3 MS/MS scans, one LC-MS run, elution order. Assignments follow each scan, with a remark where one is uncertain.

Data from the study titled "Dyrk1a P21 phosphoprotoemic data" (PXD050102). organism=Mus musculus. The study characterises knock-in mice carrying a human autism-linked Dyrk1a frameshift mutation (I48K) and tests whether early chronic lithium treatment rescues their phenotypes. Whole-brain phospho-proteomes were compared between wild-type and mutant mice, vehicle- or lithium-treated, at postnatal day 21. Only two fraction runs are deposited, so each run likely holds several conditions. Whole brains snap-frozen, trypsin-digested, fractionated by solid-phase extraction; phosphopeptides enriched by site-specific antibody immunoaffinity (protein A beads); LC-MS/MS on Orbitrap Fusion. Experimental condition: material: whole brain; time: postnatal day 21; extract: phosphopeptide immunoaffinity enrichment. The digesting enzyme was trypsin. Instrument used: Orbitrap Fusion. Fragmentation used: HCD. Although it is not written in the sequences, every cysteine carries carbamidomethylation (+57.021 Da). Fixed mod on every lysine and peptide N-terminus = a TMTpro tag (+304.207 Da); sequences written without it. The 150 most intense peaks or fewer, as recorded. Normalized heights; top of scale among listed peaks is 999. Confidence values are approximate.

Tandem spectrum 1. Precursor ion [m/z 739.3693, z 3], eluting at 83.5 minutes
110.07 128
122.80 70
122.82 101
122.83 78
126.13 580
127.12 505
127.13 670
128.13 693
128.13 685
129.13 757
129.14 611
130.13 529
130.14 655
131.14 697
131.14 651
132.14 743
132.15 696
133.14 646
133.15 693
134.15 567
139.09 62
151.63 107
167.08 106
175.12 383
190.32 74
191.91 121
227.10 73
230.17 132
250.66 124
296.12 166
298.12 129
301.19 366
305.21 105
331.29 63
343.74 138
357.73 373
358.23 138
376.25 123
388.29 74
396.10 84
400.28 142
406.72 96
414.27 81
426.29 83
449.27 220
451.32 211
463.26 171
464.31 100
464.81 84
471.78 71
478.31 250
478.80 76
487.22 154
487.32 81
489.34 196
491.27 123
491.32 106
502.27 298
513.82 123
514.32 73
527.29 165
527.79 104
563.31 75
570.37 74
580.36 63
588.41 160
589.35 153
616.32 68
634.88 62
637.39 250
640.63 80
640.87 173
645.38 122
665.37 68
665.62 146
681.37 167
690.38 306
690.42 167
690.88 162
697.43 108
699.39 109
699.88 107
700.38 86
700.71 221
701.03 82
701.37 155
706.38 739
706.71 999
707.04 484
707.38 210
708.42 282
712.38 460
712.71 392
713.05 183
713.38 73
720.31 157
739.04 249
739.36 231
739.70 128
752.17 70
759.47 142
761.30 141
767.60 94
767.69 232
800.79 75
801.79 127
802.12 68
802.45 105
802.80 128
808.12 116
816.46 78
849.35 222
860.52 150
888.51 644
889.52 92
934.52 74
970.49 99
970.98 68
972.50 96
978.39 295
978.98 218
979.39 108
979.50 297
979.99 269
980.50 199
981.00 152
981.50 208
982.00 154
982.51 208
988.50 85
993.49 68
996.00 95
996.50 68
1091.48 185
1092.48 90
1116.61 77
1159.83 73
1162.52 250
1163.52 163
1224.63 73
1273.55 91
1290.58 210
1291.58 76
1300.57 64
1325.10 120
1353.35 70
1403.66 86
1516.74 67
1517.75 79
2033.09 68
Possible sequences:
1) RAS[Phospho]LLQAIEECQQER selected as M+1 (very high, 99%)
Modifications: phosphorylation on S3; Species: Mus musculus; Order taken from the database: R1-S3, C11-E14
Annotation:
706.71 precursor-H3PO4 3+ isotope
129.13 reporter ion
132.14 reporter ion
706.38 precursor-H3PO4 3+
131.14 reporter ion
132.15 reporter ion
128.13 reporter ion
133.15 reporter ion
128.13 reporter ion
127.13 reporter ion
130.14 reporter ion
131.14 reporter ion
133.14 reporter ion
129.14 reporter ion
126.13 reporter ion
134.15 reporter ion
130.13 reporter ion
127.12 reporter ion
707.04 precursor-H3PO4 3+ 2nd isotope
175.12 y1
357.73 b4-H3PO4 2+
301.19 b3-H3PO4 2+
978.39 y7
1162.52 y9
478.31 b6-H3PO4 2+
739.04 precursor 3+
849.35 y6
1290.58 y10
707.38 precursor-H3PO4 3+ 3rd isotope
1091.48 y8
463.26 b5 2+
527.29 b6 2+
1163.52 y9 isotope
720.31 y5
358.23 b4-H3PO4 2+ isotope
513.82 b7-H3PO4 2+
979.39 y7 isotope
305.21 cleaved tag
527.79 b6 2+ isotope
406.72 b4 2+
1273.55 y10-NH3
1092.48 y8 isotope
1403.66 y11
414.27 b5-H3PO4 2+
1517.75 y12 isotope
478.80 b6-H3PO4 2+ isotope
1291.58 y10 isotope
570.37 b8-H3PO4 2+
514.32 b7-H3PO4 2+ isotope
1516.74 y12
634.88 b9-H3PO4 2+

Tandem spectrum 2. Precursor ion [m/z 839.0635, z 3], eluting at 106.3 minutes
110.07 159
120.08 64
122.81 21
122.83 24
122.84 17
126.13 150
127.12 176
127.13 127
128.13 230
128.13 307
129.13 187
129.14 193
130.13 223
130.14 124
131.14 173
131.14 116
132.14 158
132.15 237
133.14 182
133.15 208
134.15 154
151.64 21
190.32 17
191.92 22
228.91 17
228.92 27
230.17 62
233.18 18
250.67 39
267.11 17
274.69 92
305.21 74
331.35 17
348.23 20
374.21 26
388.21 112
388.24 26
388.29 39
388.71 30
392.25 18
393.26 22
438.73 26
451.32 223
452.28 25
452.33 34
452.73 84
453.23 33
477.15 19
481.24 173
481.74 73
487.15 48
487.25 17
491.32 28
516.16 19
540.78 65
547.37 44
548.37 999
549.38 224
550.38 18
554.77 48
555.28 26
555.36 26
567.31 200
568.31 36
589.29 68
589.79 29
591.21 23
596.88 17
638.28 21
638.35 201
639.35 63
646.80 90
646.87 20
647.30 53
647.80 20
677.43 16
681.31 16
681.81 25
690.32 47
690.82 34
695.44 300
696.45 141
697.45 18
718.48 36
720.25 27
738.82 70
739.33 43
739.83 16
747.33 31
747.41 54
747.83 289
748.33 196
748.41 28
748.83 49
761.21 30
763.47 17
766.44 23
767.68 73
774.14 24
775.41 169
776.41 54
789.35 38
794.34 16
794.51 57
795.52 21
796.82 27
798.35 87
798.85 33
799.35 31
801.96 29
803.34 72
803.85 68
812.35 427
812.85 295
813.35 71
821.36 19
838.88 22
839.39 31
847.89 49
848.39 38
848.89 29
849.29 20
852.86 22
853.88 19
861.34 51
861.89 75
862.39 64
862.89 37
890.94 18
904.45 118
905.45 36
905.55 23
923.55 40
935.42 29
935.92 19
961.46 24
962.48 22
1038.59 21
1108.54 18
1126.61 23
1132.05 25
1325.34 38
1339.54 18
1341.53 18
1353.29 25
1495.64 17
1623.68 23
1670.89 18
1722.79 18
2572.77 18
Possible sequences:
1) FDAHEGFS[Phospho]DSDEVFPK (very high, 99%)
Modifications: phosphorylation on S8; Species: Mus musculus; Order taken from the database: S8-S10
Annotation:
548.37 y2
812.35 b12-H3PO4 2+
128.13 reporter ion
695.44 y3
812.85 b12-H3PO4 2+ isotope
747.83 b11-H3PO4 2+
132.15 reporter ion
128.13 reporter ion
549.38 y2 isotope
451.32 y1
130.13 reporter ion
133.15 reporter ion
638.35 b3
567.31 b2
748.33 b11-H3PO4 2+ isotope
129.14 reporter ion
129.13 reporter ion
133.14 reporter ion
127.12 reporter ion
131.14 reporter ion
481.24 b6 2+
775.41 b4
110.07 imm(H)
132.14 reporter ion
134.15 reporter ion
126.13 reporter ion
696.45 y3 isotope
127.13 reporter ion
130.14 reporter ion
904.45 b5
131.14 reporter ion
388.21 b4 2+
274.69 y2 2+
646.80 b9-H3PO4 2+
452.73 b5 2+
861.89 b13-H3PO4 2+
305.21 cleaved tag
481.74 b6 2+ isotope
813.35 b12-H3PO4 2+ 2nd isotope
589.29 b8-H3PO4 2+
862.39 b13-H3PO4 2+ isotope
120.08 imm(F)
639.35 b3 isotope
794.51 y4
776.41 b4 isotope
747.41 a4
647.30 b9-H3PO4 2+ isotope
861.34 b12 2+
748.83 b11-H3PO4 2+ 2nd isotope
554.77 b7 2+
690.32 b10-H3PO4 2+
923.55 y5
862.89 b13-H3PO4 2+ 2nd isotope
905.45 b5 isotope
568.31 b2 isotope
690.82 b10-H3PO4 2+ isotope
452.33 y1 isotope
453.23 b5 2+ isotope
388.71 b4 2+ isotope
589.79 b8-H3PO4 2+ isotope
935.42 b14-H3PO4 2+
748.41 a4 isotope
796.82 b11 2+
555.28 b7 2+ isotope
452.28 b1
1623.68 b12-H3PO4
905.55 y5-H2O
1038.59 y6
795.52 y4 isotope
348.23 y3 2+
647.80 b9-H3PO4 2+ 2nd isotope
935.92 b14-H3PO4 2+ isotope
697.45 y3 2nd isotope
1108.54 b7
550.38 y2 2nd isotope
267.11 internal-HE
677.43 y3-H2O

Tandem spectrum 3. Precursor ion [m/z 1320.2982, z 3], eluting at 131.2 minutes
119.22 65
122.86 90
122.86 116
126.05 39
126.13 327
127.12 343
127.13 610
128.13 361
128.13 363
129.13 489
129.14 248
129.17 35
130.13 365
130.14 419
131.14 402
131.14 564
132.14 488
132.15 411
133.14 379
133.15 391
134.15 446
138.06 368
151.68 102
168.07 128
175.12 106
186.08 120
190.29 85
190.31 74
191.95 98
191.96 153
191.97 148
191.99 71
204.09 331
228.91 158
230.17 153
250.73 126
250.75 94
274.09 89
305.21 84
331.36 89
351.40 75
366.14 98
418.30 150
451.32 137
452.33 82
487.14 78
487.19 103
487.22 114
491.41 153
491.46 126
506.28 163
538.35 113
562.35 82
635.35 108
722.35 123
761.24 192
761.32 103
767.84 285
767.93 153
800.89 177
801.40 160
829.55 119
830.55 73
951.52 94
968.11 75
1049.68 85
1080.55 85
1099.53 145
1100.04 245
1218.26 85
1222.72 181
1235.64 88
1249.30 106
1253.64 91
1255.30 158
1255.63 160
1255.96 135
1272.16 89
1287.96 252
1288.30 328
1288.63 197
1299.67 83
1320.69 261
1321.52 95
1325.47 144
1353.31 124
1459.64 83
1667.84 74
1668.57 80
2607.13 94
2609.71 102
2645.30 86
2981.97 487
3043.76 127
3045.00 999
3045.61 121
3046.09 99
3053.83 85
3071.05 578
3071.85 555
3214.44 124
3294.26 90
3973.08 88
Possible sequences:
1) LQEEFEAT[Phospho]LGGSDPNSIAN[Deamidated]DTDKDTDMSLR (low, 55%)
2) LQEEFEAT[Phospho]LGGSDPN[Deamidated]SIANDTDKDTDMSLR (very low, 25%)
3) LQEEFEAT[Phospho]LGGSDPNSIANDTDKDTDMSLR selected as M+1 (very low, 5%)
Either deamidation, or the instrument picked a heavier isotope.
Species: Mus musculus
Annotation (best match):
127.13 reporter ion
131.14 reporter ion
129.13 reporter ion
132.14 reporter ion
134.15 reporter ion
130.14 reporter ion
132.15 reporter ion
131.14 reporter ion
133.15 reporter ion
133.14 reporter ion
130.13 reporter ion
128.13 reporter ion
128.13 reporter ion
127.12 reporter ion
126.13 reporter ion
129.14 reporter ion
1100.04 y17 2+ isotope
800.89 y11 2+
506.28 y4
801.40 y11 2+ isotope
418.30 b1
1099.53 y17 2+
722.35 y6
635.35 y8 2+
175.12 y1
951.52 b5
1080.55 b6
305.21 cleaved tag